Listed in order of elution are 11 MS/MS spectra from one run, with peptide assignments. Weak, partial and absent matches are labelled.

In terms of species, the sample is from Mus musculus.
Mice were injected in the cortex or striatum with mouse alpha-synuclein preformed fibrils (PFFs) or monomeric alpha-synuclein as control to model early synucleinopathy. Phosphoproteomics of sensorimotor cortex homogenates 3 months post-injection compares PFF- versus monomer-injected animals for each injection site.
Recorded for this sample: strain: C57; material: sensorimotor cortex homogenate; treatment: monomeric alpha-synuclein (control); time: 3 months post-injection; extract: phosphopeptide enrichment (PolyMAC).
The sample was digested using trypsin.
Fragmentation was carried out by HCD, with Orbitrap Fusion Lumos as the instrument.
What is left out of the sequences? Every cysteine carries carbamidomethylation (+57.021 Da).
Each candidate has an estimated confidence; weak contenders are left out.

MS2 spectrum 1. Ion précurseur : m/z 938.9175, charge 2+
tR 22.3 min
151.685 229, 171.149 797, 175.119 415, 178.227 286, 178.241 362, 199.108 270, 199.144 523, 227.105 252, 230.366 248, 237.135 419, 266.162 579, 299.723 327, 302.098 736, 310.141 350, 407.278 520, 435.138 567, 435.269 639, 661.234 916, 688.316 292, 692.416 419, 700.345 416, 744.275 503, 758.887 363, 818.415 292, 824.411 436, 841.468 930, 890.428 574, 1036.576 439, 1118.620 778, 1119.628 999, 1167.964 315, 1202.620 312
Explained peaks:
435.138 y_4
661.234 y_6 +PE
199.144 b_2 +VV
435.269 b_4 +VH
692.416 b_6 +KE
302.098 y_3-H2O
744.275 y_7-H3PO4
1118.620 b_10-H3PO4
758.887 b_14-H3PO4++
171.149 a_2
407.278 a_4
199.108 int(PE-CO)
227.105 int(PE)
237.135 int(VH)
266.162 int(HK)
1119.628 b_10-H3PO4 isotope
Peptide: VVVHKETEIT[Phospho]PEDGED
Posterior probability: 85%
Could also be: VVVHKET[Phospho]EITPEDGED [5%]
Positional isomers that this scan does not fully resolve.
Error: +3.5 ppm
Explained intensity: 60%
Precursor neutral mass: 1875.820 Da

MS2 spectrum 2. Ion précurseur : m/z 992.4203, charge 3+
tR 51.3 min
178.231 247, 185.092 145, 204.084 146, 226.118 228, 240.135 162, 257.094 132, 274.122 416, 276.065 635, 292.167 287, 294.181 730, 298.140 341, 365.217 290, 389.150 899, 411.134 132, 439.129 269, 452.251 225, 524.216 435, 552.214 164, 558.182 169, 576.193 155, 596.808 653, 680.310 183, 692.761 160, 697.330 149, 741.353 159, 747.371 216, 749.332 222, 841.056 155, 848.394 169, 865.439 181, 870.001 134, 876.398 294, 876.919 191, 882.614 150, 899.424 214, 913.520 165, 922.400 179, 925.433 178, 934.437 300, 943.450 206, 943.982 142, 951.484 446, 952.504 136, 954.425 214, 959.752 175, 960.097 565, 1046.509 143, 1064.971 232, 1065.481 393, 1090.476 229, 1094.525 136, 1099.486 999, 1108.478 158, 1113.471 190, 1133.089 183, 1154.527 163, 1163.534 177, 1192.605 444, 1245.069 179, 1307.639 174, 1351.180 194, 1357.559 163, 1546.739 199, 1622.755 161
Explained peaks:
294.181 y_2 +FK
365.217 y_3 +A
452.251 y_4 +S
865.439 y_9
1192.605 y_12 +GNR
596.808 y_12++
1307.639 y_13 +D
747.371 y_15++ +SV
1622.755 y_16 +E
876.398 y_17++ +E
1064.971 y_20++ +FDD
274.122 b_2 +IC
389.150 b_3 +D
552.214 b_4 +Y
680.310 b_5 +K
1099.486 y_21-H3PO4++
1163.534 y_22-H3PO4++
1245.069 y_23-H3PO4++
749.332 b_6-H3PO4
692.761 b_11-H3PO4++
524.216 a_4
959.752 precursor-H3PO4+++
185.092 int(PS)
276.065 int(CD)
292.167 int(YK)
439.129 int(CDY)
1065.481 y_20++ isotope
Peptide: ICDYKS[Phospho]FDDEESVDGNRPSSAASAFK
Posterior probability: 98%
Error: +2.1 ppm
Explained intensity: 56%
Precursor neutral mass: 2974.239 Da

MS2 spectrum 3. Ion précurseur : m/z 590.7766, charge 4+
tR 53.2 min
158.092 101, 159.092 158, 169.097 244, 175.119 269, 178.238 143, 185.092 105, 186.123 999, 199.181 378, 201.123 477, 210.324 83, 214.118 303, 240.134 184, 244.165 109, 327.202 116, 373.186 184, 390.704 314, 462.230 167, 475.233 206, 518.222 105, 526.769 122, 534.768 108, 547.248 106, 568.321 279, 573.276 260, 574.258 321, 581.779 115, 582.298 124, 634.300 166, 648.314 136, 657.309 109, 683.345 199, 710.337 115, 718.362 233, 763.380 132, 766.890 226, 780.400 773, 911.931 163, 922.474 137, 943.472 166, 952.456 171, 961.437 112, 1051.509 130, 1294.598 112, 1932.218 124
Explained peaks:
568.321 y_5
683.345 y_6 +D
780.400 y_7 +P
390.704 y_7++
943.472 y_8 +Y
214.118 b_2 +NV
327.202 b_3 +I
201.123 y_2-NH3
763.380 y_7-NH3
186.123 a_2
159.092 Imm-W
Peptide: NVIIWGNHSS[Phospho]TQYPDVNHAK
Posterior probability: 35%
Could also be: NVIIWGNHS[Phospho]STQYPDVNHAK [35%]; NVIIWGNHSST[Phospho]QYPDVNHAK [15%]
Positional isomers that this scan does not fully resolve.
Precursor neutral mass: 2359.077 Da

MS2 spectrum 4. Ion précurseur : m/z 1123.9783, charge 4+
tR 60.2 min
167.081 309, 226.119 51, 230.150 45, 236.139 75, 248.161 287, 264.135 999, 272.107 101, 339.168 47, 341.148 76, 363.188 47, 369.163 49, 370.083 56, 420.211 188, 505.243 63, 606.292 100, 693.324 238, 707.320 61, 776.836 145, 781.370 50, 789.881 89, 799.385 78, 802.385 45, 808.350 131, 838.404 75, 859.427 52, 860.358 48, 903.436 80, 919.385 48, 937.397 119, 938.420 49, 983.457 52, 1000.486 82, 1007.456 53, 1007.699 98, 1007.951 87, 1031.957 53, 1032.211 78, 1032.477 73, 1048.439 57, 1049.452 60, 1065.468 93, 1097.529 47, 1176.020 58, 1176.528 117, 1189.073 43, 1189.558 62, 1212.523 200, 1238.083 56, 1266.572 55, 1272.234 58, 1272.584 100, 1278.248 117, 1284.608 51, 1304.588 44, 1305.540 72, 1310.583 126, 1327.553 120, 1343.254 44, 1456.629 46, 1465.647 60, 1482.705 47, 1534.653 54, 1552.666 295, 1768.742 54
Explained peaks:
248.161 y_2 +TK
363.188 y_3 +D
420.211 y_4 +G
606.292 y_5 +W
693.324 y_6 +S
808.350 y_7 +D
937.397 y_8 +E
1065.468 y_9 +Q
1212.523 y_10 +F
1327.553 y_11 +D
1552.666 y_13 +PQ
776.836 y_13++
1768.742 y_15 +SE
1176.020 y_20++
1310.583 y_35+++
370.083 b_3 +MAS[Phospho]
230.150 y_2-H2O
919.385 y_8-H2O
1048.439 y_9-NH3
1534.653 y_13-H2O
1456.629 y_24-H2O++
272.107 b_3-H3PO4
369.163 b_4-H3PO4
707.320 b_8-H3PO4
226.119 int(PQ)
339.168 int(PPSG)
341.148 int(PQD)
1049.452 y_9-NH3 isotope
1176.528 y_20++ isotope
Peptide: MAS[Phospho]PPPSGPPSAAHTPFHQS[Phospho]PVEEKSEPQDFQEDSWGDTK
Posterior probability: 50%
Could also be: MAS[Phospho]PPPSGPPSAAHT[Phospho]PFHQSPVEEKSEPQDFQEDSWGDTK [25%]; MAS[Phospho]PPPSGPPS[Phospho]AAHTPFHQSPVEEKSEPQDFQEDSWGDTK [10%]
Positional isomers that this scan does not fully resolve.
Precursor neutral mass: 4491.884 Da

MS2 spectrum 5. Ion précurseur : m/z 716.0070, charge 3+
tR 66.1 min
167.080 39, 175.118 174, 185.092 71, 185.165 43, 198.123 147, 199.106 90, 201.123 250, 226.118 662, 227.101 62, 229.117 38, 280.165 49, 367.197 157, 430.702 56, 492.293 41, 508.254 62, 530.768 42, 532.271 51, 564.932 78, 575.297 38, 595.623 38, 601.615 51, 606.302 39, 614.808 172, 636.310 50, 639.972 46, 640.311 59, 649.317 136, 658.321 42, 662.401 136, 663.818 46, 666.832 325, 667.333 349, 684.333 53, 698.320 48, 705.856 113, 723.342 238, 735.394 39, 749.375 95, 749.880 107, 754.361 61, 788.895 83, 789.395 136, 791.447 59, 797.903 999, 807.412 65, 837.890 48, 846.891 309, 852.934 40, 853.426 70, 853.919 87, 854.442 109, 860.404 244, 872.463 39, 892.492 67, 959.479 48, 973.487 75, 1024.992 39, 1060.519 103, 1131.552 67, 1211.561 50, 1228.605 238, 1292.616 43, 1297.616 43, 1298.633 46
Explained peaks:
175.118 y_1 +R
226.118 y_3++ +FE
508.254 y_4 +G
636.310 y_5 +Q
723.342 y_6 +S
860.404 y_7 +H
430.702 y_7++
973.487 y_8 +L
1060.519 y_9 +S
530.768 y_9++
1131.552 y_10 +A
1228.605 y_11 +P
614.808 y_11++
846.891 y_15++
229.117 b_2 +DL
606.302 y_11-NH3++
1297.616 y_12-H3PO4
649.317 y_12-H3PO4++
705.856 y_13-H3PO4++
749.375 y_14-H3PO4++
797.903 y_15-H3PO4++
837.890 y_15-H2O++
201.123 a_2
167.080 int(PS-H2O)
185.092 int(PS)
749.880 y_14-H3PO4++ isotope
Peptide: DLPQPSLS[Phospho]PASLHSQGFER
Posterior probability: 95%
Error: +4.6 ppm
Explained intensity: 60%
Precursor neutral mass: 2144.999 Da

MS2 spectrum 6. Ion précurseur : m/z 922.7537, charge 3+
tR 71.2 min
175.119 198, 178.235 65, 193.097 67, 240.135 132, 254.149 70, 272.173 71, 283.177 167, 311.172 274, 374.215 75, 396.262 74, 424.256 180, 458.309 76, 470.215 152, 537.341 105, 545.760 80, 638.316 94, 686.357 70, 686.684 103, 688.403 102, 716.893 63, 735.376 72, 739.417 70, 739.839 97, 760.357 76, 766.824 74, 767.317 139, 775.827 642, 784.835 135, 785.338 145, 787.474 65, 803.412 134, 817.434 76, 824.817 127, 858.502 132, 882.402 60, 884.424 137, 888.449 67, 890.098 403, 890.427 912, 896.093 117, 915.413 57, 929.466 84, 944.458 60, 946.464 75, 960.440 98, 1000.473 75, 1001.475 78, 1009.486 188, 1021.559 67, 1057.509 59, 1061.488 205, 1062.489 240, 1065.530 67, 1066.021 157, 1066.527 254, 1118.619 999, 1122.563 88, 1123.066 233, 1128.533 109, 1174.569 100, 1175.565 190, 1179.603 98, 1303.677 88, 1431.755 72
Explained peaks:
175.119 y_1 +R
458.309 y_4 +AIV
688.403 y_6 +TE
787.474 y_7 +V
858.502 y_8 +A
1021.559 y_9 +Y
1118.619 y_10 +P
824.817 b_13++
545.760 b_9-H3PO4++
775.827 b_13-H3PO4++
193.097 a_2
890.098 precursor-H3PO4+++
890.427 precursor-H3PO4+++ isotope
Peptide: GYFEDRRPS[Phospho]ANCDPYAVTEAIVR
Posterior probability: 90%
Error: +4.5 ppm
Explained intensity: 40%
Precursor neutral mass: 2765.239 Da

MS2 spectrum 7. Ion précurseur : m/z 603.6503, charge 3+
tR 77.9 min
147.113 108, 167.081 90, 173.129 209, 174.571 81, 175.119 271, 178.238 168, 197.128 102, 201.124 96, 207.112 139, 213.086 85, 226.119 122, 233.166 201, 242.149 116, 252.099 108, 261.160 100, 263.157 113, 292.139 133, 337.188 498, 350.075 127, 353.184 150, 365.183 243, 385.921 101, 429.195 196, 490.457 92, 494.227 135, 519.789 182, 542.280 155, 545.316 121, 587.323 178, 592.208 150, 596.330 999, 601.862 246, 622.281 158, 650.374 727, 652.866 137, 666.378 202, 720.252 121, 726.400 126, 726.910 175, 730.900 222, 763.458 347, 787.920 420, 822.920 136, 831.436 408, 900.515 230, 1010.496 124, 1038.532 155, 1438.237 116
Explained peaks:
175.119 y_1 +R
545.316 y_10++
601.862 y_11++ +I
666.378 y_12++ +E
730.900 y_13++ +E
787.920 y_14++ +N
831.436 y_15++ +S
822.920 y_15-NH3++
207.112 a_2
Peptide: FSNEEIAMATVTALRR
Posterior probability: 90%
Error: +2.2 ppm
Explained intensity: 23%
Precursor neutral mass: 1807.929 Da

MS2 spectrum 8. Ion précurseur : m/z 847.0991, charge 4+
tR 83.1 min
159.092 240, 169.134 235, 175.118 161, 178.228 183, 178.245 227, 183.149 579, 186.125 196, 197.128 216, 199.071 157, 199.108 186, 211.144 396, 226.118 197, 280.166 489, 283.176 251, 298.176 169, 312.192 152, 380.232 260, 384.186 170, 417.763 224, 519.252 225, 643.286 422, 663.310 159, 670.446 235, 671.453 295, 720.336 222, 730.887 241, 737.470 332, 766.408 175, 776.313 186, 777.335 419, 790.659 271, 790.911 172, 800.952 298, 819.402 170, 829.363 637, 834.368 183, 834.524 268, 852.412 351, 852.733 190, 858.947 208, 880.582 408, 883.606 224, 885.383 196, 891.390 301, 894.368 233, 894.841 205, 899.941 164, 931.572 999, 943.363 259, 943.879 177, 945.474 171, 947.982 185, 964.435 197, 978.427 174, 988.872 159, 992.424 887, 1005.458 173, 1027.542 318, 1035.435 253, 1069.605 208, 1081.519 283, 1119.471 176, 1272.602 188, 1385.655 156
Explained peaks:
519.252 y_7
663.310 y_9 +GS
720.336 y_10 +G
777.335 y_11 +G
834.368 y_12 +G
891.390 y_13 +G
978.427 y_14 +S
1035.435 y_15 +G
643.286 b_5
829.363 b_6 +W
992.424 b_7 +Y
186.125 y_2-H2O
894.841 y_24-H3PO4++
943.363 y_25-H3PO4++
1385.655 b_11-NH3
964.435 a_7
280.166 int(PVT-H2O)
298.176 int(PVT)
312.192 int(TLP)
159.092 Imm-W
Peptide: HFTEQWYPVTLPTGS[Phospho]GGS[Phospho]GGMGSGGGGGSGGGSGGK
Posterior probability: 20%
Could also be: HFTEQWYPVT[Phospho]LPTGS[Phospho]GGSGGMGSGGGGGSGGGSGGK [15%]; HFTEQWYPVT[Phospho]LPTGSGGS[Phospho]GGMGSGGGGGSGGGSGGK [15%]; HFTEQWYPVTLPT[Phospho]GS[Phospho]GGSGGMGSGGGGGSGGGSGGK [10%]
Positional isomers that this scan does not fully resolve.
Precursor neutral mass: 3384.367 Da

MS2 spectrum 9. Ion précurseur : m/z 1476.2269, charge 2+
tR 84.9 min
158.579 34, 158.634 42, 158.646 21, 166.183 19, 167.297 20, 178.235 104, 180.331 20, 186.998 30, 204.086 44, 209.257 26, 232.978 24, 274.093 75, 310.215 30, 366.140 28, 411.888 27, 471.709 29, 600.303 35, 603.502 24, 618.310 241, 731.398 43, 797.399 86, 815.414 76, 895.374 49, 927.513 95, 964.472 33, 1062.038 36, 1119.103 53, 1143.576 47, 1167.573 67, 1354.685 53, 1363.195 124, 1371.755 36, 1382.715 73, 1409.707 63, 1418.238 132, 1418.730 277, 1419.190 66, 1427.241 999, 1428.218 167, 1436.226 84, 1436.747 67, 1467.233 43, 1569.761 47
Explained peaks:
618.310 y_6
731.398 y_7 +I
927.513 y_9 +PV
1143.576 y_11 +SE
1382.715 y_14 +PAA
895.374 b_8
1569.761 b_14
1167.573 b_22++
600.303 y_6-H2O
797.399 b_8-H3PO4
1062.038 b_21-H3PO4++
1427.241 precursor-H3PO4++
1467.233 precursor-H2O++
Peptide: RRGS[Phospho]GSVDETLFALPAASEPVIPSSAEK
Posterior probability: 30%
Could also be: RRGSGS[Phospho]VDETLFALPAASEPVIPSSAEK [30%]
Positional isomers that this scan does not fully resolve.
Precursor neutral mass: 2950.439 Da

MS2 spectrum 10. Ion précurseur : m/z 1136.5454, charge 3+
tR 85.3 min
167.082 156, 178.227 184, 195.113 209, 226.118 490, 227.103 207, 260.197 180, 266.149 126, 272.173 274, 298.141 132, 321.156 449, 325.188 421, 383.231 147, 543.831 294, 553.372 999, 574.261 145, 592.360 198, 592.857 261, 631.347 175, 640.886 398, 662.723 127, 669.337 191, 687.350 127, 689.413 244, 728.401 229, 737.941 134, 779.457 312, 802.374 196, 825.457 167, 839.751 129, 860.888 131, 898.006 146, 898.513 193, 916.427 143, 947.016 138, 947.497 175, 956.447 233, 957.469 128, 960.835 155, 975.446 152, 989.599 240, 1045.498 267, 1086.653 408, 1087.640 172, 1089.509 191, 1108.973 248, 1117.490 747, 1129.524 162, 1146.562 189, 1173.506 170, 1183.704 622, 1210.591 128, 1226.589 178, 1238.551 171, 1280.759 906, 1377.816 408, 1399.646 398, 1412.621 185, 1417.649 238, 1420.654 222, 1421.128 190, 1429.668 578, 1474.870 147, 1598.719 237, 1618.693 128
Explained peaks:
260.197 y_2 +LK
553.372 y_5 +PPV
779.457 y_7 +PE
989.599 y_9 +PL
1086.653 y_10 +P
543.831 y_10++
1183.704 y_11 +P
592.360 y_11++
1280.759 y_12 +P
640.886 y_12++
1377.816 y_13 +P
689.413 y_13++
1474.870 y_14 +P
737.941 y_14++
947.016 y_18++
574.261 b_5
687.350 b_6 +I
802.374 b_7 +D
1045.498 b_10 +TAA
1146.562 b_11 +T
898.006 y_18-H3PO4++
669.337 b_6-H2O
956.447 b_9-H2O
1417.649 b_14-H3PO4
195.113 int(PP)
227.103 int(PE)
631.347 int(PPPLPE)
592.857 y_11++ isotope
898.513 y_18-H3PO4++ isotope
Peptide: YSVHSIDTAATSTT[Phospho]PPGS[Phospho]PPPPPPLPEPPVLK
Posterior probability: 50%
Could also be: YSVHSIDTAATS[Phospho]TTPPGS[Phospho]PPPPPPLPEPPVLK [20%]; YSVHSIDTAATST[Phospho]TPPGS[Phospho]PPPPPPLPEPPVLK [15%]
Positional isomers that this scan does not fully resolve.
Precursor neutral mass: 3406.614 Da

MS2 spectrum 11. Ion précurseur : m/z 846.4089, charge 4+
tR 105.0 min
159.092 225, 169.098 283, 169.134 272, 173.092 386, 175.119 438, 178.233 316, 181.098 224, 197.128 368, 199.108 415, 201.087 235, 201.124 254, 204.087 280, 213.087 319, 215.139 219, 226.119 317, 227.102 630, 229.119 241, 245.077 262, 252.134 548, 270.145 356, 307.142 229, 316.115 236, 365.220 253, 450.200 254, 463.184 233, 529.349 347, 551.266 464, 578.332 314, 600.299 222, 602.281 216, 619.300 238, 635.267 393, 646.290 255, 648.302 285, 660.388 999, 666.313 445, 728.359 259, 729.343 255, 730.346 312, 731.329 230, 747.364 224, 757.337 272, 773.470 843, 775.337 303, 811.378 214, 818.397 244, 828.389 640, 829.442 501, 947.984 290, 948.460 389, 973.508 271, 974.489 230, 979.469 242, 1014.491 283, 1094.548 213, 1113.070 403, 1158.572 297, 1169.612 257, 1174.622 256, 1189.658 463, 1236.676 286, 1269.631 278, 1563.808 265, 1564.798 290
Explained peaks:
175.119 y_1 +R
529.349 y_4 +QLL
660.388 y_5 +M
773.470 y_6 +I
1189.658 y_10
173.092 b_2 +TA
635.267 b_6
947.984 y_16-H3PO4++
730.346 b_7-H2O
316.115 int(DEA)
463.184 int(AFDE)
Peptide: TAFDEAIAELDTLSEES[Phospho]YKDSTLIMQLLR
Posterior probability: 50%
Could also be: TAFDEAIAELDTLS[Phospho]EESYKDSTLIMQLLR [30%]
Positional isomers that this scan does not fully resolve.
Precursor neutral mass: 3381.606 Da